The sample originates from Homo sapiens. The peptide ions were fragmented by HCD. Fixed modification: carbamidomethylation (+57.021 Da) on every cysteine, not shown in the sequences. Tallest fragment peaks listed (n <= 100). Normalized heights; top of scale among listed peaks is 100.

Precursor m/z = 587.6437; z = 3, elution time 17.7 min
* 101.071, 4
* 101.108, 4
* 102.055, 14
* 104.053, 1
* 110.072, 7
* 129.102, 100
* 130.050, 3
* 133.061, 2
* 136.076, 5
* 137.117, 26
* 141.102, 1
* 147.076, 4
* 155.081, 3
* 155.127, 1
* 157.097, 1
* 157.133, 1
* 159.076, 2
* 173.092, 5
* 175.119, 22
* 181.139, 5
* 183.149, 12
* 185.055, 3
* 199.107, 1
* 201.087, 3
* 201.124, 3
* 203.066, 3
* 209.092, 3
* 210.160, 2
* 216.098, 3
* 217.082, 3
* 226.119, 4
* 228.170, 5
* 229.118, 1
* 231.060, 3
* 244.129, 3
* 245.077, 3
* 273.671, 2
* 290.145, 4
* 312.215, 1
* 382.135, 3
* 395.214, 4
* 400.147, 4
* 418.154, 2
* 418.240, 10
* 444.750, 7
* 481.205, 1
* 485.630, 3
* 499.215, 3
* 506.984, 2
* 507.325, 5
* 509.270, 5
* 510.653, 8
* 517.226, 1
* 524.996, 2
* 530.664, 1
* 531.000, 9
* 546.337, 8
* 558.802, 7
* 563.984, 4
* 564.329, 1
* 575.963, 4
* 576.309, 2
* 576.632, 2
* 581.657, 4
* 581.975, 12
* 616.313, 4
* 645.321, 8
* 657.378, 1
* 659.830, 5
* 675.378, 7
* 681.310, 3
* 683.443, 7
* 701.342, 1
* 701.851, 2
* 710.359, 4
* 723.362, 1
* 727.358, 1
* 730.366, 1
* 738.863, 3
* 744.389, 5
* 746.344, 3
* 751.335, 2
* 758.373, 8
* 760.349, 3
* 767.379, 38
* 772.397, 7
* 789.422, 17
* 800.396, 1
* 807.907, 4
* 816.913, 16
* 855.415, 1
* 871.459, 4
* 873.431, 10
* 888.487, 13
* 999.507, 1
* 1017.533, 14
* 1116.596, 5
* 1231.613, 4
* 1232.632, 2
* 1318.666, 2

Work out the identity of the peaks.
175.119: y(1)
290.145: y(2)
418.240: y(3)
546.337: y(4)
273.671: y(4)^2+
675.378: y(5)
789.422: y(6)
395.214: y(6)^2+
888.487: y(7)
444.750: y(7)^2+
1017.533: y(8)
509.270: y(8)^2+
1116.596: y(9)
558.802: y(9)^2+
616.313: y(10)^2+
1318.666: y(11)
659.830: y(11)^2+
710.359: y(12)^2+
738.863: y(13)^2+
767.379: y(14)^2+
816.913: y(15)^2+
228.170: b(2)
645.321: b(7)
744.389: b(8)
873.431: b(9)
772.397: y(6)-17
871.459: y(7)-17
701.851: y(12)-17^2+
758.373: y(14)-18^2+
807.907: y(15)-18^2+
210.160: b(2)-18
727.358: b(8)-17
855.415: b(9)-18
101.108: a(1)
129.102: int(VG-28)
157.097: int(VG)
159.076: int(GT)
185.055: int(SD-18)
201.124: int(VE-28)
203.066: int(SD)
216.098: int(GGT)
229.118: int(VE)
244.129: int(KD)
102.055: imm(E)

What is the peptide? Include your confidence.
1. KVGGTSDVEVNEKKDR (confidence 99%)